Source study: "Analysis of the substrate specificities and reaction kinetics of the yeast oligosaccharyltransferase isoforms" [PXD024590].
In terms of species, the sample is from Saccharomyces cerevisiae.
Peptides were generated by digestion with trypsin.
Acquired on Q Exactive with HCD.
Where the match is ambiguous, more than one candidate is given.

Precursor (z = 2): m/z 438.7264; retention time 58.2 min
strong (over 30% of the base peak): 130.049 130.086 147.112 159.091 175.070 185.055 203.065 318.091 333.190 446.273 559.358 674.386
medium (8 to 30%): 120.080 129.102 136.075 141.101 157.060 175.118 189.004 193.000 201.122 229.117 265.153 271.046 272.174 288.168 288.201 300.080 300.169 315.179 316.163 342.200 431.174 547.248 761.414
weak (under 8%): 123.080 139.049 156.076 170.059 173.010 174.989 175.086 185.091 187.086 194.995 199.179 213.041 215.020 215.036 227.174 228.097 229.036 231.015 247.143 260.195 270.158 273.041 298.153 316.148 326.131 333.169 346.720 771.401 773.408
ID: DSDLLWK
Confidence: confident
Alternatives: none found
PTMs: none; Elemental formula: C40H61N9O13; Monoisotopic mass: 875.4389 Da; Precursor error: -0.7 ppm; Share of listed intensity explained: 71%; Backbone bonds with an ion: 6 of 6; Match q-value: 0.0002; Measured neutral mass: 875.438 Da
Annotation: y1 at 147.112, y2 at 333.190, y3 at 446.273, y4 at 559.358, y5 at 674.386, y6 at 761.414, b2 at 203.065, b3 at 318.091, b4 at 431.174, y1-18 at 129.102, y1-17 at 130.086, y2-18 at 315.179, y2-17 at 316.163, b2-18 at 185.055, b3-18 at 300.080, a2 at 175.070, int. LL-28 at 199.179, int. DL-28 at 201.122, int. LL at 227.174, int. DL at 229.117, int. LW-28 at 272.174, int. LW at 300.169, int. SDL at 316.148, int. DLL at 342.200, W immonium at 159.091